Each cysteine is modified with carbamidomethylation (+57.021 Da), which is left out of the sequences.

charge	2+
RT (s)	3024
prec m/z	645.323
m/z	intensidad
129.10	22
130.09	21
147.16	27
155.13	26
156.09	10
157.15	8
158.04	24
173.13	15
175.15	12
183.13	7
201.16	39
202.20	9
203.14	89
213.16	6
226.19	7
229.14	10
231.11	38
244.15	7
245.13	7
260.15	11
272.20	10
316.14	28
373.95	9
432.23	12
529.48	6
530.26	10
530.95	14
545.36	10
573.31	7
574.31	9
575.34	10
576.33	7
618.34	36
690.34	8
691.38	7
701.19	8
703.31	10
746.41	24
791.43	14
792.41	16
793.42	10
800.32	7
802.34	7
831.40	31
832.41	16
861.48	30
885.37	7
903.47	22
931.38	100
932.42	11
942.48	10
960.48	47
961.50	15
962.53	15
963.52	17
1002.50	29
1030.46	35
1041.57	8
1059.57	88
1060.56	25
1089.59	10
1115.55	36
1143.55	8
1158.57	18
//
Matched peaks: y1-H2O+ at 129.10, y1+ at 147.16, a2+ at 203.14, b2-H2O+ at 213.16, b2+ at 231.11, y2+ at 260.15, y9++ at 530.26, y7+ at 831.40, y7+ isotope at 832.41, b8+ at 931.38, b8+ isotope at 932.42, y8-H2O+ at 942.48, y8+ at 960.48, y8+ isotope at 961.50, a9+ at 1002.50, b9+ at 1030.46, y9-H2O+ at 1041.57, y9+ at 1059.57, y9+ isotope at 1060.56, b10+ at 1143.55, y10+ at 1158.57
Call: MVVESAYEVIK with a sodium ion in place of a proton (+21.982 Da) (unlocalised)
Certainty: good, 90%
Could also be: none in contention
Protein match: L-lactate dehydrogenase B chain (LDHB, P07195)
Neutral mass: 1288.631 Da

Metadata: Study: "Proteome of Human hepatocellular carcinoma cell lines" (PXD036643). This one is from Homo sapiens. Sample conditions: run type: fraction series; strain: HCCLM3; material: cultured cells; health: hepatocellular carcinoma; medium: DMEM with 10% fetal bovine serum; extract: whole-cell lysate tryptic peptides, high-pH reversed-phase fractionated; fraction: 3. Digestion enzyme: trypsin. Spectra from Q Exactive HF, fragmentation method HCD. Fragment m/z values are accurate only to about 0.5.